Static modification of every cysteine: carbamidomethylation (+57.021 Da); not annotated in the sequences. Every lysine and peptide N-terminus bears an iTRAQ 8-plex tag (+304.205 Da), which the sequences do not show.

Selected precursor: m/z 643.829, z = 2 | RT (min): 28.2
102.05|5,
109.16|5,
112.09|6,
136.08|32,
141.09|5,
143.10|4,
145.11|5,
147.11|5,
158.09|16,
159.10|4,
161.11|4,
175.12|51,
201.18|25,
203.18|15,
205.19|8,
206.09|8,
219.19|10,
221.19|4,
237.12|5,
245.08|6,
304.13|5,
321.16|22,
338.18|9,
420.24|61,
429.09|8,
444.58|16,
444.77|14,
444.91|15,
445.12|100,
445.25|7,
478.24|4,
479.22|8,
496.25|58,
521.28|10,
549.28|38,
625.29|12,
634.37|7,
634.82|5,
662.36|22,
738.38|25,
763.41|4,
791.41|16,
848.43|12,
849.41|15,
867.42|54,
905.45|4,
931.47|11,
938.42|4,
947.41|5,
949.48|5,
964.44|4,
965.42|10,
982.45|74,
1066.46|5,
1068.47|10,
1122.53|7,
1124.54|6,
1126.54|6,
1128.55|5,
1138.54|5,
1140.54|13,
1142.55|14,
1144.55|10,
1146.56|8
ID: DELEGTYR (99%)
Chemical formula: C48[13C]7H87N14[15N]O20
Calculated mass: 1285.6457 Da
Share of listed intensity explained: 52%
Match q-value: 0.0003
From protein: Dynamin-binding protein (Dnmbp, M0R4F8)
Position in protein: 860-867
Observed mass: 1285.643 Da
Order taken from the database: none
Identified fragments: 175.12 [y1], 338.18 [y2], 496.25 [y4], 625.29 [y5], 738.38 [y6], 867.42 [y7], 420.24 [b1], 549.28 [b2], 662.36 [b3], 791.41 [b4], 848.43 [b5], 949.48 [b6], 158.09 [y1-NH3], 321.16 [y2-NH3], 478.24 [y4-H2O], 479.22 [y4-NH3], 849.41 [y7-H2O], 931.47 [b6-H2O], 521.28 [a2], 634.37 [a3], 763.41 [a4], 634.82 [p-H2O^2], 102.05 [E immonium], 112.09 [R-NH3 immonium], 136.08 [Y immonium]

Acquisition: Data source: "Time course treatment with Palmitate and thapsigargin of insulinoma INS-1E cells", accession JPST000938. The specimen is from Rattus rattus. Recorded for this sample: material: INS-1E insulinoma cells; strain: INS-1E. The digest was prepared with trypsin. MS instrument: LTQ Orbitrap Velos | fragmentation: HCD.